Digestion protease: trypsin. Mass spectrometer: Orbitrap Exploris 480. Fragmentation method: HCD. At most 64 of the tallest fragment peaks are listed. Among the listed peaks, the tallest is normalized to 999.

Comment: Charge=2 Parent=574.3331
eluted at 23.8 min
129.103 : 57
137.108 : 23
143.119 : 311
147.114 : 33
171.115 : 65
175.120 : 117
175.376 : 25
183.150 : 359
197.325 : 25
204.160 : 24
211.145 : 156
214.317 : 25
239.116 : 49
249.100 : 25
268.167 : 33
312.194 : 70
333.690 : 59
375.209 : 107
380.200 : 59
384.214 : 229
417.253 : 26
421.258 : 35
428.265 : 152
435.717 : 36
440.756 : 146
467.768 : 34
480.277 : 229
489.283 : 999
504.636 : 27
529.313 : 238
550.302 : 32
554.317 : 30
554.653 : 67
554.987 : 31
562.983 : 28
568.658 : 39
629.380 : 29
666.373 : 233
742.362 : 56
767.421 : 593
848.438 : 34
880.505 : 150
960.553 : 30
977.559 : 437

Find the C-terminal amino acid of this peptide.
Residue: arginine (R).

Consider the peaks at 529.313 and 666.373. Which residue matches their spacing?
A difference of 137.060 is observed; it matches histidine (H), residue mass 137.059.

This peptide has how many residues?
The peptide is 11 residues long.

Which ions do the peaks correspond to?
175.120 y1
428.265 y4
529.313 y5
666.373 y6
333.690 y6^2
767.421 y7
384.214 y7^2
880.505 y8
440.756 y8^2
977.559 y9
489.283 y9^2
171.115 b2
268.167 b3
375.209 y7-18^2
480.277 y9-18^2
143.119 a2
183.150 internal PI-28
211.145 internal PI
239.116 internal TH
312.194 internal PIT
550.302 internal PITHT

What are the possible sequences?
AVPITHTGPVR
Est. probability: 99%

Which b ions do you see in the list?
b2 and b3.

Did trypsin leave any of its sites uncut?
None present.

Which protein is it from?
Protein lethal(2)essential for life-like (LOC113496127, A0A7E5VS07), residues 155 to 165 (shared; other genes: 1).